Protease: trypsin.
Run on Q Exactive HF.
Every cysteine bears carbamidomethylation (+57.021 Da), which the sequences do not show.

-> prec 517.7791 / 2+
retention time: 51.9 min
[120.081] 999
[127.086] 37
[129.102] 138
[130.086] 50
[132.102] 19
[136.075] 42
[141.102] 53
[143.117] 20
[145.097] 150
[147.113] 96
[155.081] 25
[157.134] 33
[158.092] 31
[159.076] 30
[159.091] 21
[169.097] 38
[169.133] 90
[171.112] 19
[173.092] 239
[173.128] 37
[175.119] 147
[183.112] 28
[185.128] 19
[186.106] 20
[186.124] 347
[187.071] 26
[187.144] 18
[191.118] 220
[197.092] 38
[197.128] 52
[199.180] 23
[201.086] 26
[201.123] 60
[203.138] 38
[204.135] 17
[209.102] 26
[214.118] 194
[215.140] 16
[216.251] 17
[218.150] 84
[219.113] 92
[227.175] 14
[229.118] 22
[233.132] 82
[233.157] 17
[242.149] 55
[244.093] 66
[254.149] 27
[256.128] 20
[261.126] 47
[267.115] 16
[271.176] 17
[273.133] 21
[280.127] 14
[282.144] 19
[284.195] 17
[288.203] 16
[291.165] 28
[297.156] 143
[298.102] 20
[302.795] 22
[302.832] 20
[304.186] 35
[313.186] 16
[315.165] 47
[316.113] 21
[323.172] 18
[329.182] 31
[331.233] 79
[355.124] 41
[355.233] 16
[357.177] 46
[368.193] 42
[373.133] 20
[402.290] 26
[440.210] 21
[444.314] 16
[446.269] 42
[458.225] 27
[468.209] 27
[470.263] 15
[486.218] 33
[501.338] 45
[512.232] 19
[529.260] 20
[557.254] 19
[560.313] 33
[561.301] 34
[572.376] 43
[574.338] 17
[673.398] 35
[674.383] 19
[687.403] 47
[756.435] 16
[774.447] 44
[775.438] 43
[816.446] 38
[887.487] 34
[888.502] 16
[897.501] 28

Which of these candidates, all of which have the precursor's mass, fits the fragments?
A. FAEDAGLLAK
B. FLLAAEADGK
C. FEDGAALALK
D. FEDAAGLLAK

A, that is, FAEDAGLLAK.

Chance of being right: 0.99
What each peak is: y1 +K (147.11); y2 +A (218.15); y3 +L (331.23); y4 +L (444.31); y5 +G (501.34); y6 +A (572.38); y7 +D (687.40); y8 +E (816.45); y9 +A (887.49); b2 +FA (219.11); y1-18 (129.10); y1-17 (130.09); y2-17 (201.12); a2 (191.12); internal AGL (242.15); internal DAG (244.09); internal GLL (284.20); internal AED-18 (298.10); internal AED (316.11); internal AGLL (355.23); internal DAGL (357.18); internal EDAG (373.13); F immonium (120.08)
Probable second peptide in the scan: M[+15.9949]LTINATVR/2 at m/z 517.79, with y1 (175.12); b2 (261.13); y4 (446.27); y5 (560.31); y6 (673.40); y7 (774.45)